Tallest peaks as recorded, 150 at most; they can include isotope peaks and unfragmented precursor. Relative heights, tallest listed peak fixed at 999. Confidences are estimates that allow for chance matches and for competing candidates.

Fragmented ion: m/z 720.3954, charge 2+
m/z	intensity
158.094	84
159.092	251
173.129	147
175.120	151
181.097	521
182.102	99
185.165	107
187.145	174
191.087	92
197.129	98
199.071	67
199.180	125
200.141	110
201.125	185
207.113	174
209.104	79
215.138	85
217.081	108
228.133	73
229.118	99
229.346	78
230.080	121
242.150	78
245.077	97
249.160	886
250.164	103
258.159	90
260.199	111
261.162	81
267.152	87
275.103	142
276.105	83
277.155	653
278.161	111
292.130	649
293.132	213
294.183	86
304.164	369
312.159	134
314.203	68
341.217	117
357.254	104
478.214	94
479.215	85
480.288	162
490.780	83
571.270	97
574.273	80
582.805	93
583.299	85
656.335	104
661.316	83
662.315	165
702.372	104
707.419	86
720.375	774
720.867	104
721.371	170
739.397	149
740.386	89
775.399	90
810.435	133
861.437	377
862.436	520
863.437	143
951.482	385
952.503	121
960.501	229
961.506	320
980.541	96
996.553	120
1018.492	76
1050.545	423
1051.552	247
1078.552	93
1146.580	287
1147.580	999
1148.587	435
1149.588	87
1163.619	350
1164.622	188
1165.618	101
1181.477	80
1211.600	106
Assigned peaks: 294.18 (y2 +FK), 480.29 (y4 +SV), 707.42 (y6 +NI), 951.48 (y8 +ED), 1050.55 (y9 +V), 1163.62 (y10 +I), 277.16 (b2 +IY), 960.50 (b8), 249.16 (a2), 250.16 (a2 13C), 278.16 (b2 13C), 1051.55 (y9 13C), 1164.62 (y10 13C), 1165.62 (y10 13C2)
Best match: IYIVEDNISVFK, probability 0.99
Mods: none
Precursor error: +3.8 ppm
Matched intensity: 25%
Neutral mass: 1438.776 Da
Probably co-isolated: YQWVSILEDER, charge 2, m/z 719.36; its peaks: 175.12 (y1), 292.13 (b2), 304.16 (y2), 478.21 (b3), 661.32 (y5), 861.44 (y7), 1146.58 (y9)

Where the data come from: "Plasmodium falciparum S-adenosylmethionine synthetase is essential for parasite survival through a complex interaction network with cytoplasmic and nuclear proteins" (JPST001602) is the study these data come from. Recorded for this sample: organism: Plasmodium falciparum; strain: NF54; extract: streptavidin pull-down of biotinylated proteins; method: nanoLC-MS/MS Orbitrap Exploris 480 DDA positive mode. The enzyme used for digestion was trypsin. The data were collected using HCD fragmentation.